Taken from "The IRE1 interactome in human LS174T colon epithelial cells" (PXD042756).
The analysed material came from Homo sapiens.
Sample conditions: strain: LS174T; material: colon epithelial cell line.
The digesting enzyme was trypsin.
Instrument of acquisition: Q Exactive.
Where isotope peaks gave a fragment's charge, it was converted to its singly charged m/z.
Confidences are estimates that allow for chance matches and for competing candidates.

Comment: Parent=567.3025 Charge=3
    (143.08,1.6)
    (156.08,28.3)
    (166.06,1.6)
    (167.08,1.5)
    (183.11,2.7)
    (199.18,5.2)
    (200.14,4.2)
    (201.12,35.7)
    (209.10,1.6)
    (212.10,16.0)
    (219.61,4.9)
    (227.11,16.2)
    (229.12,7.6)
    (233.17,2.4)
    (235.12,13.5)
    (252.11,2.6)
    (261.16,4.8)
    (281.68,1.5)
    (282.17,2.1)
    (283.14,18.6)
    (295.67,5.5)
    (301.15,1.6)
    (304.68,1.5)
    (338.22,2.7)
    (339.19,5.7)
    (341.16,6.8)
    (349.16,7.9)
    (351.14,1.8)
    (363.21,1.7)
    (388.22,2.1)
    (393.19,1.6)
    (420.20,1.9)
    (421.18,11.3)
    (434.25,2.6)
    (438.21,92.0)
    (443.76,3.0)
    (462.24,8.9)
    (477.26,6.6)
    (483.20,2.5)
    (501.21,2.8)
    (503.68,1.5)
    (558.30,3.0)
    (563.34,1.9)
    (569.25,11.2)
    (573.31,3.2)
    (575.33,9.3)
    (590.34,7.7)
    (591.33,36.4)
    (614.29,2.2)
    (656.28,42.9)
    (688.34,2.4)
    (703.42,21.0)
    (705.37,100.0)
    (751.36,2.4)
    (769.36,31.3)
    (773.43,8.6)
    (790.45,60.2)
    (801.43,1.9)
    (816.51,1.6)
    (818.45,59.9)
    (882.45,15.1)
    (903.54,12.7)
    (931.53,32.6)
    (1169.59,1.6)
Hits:
1) DLKPHNILISMPNAH (0.99)
PTMs: none; Monoisotopic mass: 1698.8876 Da; Precursor mass error: -1.1 ppm; Matched intensity: 86%; Cleavages seen: 11 of 14; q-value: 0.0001; Protein: Serine/threonine-protein kinase/endoribonuclease IRE1 (ERN1, O75460); Species: Homo sapiens; Termini: one end was not made by the enzyme
Matched peaks:
    (143.08,1.6) (unknown)
    (156.08,28.3) (y1)
    (166.06,1.6) (unknown)
    (167.08,1.5) (unknown)
    (183.11,2.7) (unknown)
    (199.18,5.2) (unknown)
    (200.14,4.2) (unknown)
    (201.12,35.7) (a2)
    (209.10,1.6) (y2-H2O)
    (212.10,16.0) (int(PN))
    (219.61,4.9) (y4++)
    (227.11,16.2) (y2)
    (229.12,7.6) (b2)
    (233.17,2.4) (unknown)
    (235.12,13.5) (int(PH))
    (252.11,2.6) (int(HN))
    (261.16,4.8) (unknown)
    (281.68,1.5) (unknown)
    (282.17,2.1) (unknown)
    (283.14,18.6) (int(PNA))
    (295.67,5.5) (unknown)
    (301.15,1.6) (unknown)
    (304.68,1.5) (unknown)
    (338.22,2.7) (unknown)
    (339.19,5.7) (unknown)
    (341.16,6.8) (y3)
    (349.16,7.9) (int(PHN))
    (351.14,1.8) (unknown)
    (363.21,1.7) (int(KPH))
    (388.22,2.1) (unknown)
    (393.19,1.6) (unknown)
    (420.20,1.9) (y4-H2O)
    (421.18,11.3) (y4-NH3)
    (434.25,2.6) (unknown)
    (438.21,92.0) (y4)
    (443.76,3.0) (unknown)
    (462.24,8.9) (int(PHNI))
    (477.26,6.6) (int(KPHN))
    (483.20,2.5) (unknown)
    (501.21,2.8) (unknown)
    (503.68,1.5) (unknown)
    (558.30,3.0) (unknown)
    (563.34,1.9) (unknown)
    (569.25,11.2) (y5)
    (573.31,3.2) (b5-H2O)
    (575.33,9.3) (int(PHNIL))
    (590.34,7.7) (unknown)
    (591.33,36.4) (b5)
    (614.29,2.2) (unknown)
    (656.28,42.9) (y6)
    (688.34,2.4) (b6-NH3)
    (703.42,21.0) (unknown)
    (705.37,100.0) (b6)
    (751.36,2.4) (y7-H2O)
    (769.36,31.3) (y7)
    (773.43,8.6) (unknown)
    (790.45,60.2) (a7)
    (801.43,1.9) (unknown)
    (816.51,1.6) (unknown)
    (818.45,59.9) (b7)
    (882.45,15.1) (y8)
    (903.54,12.7) (a8)
    (931.53,32.6) (b8)
    (1169.59,1.6) (unknown)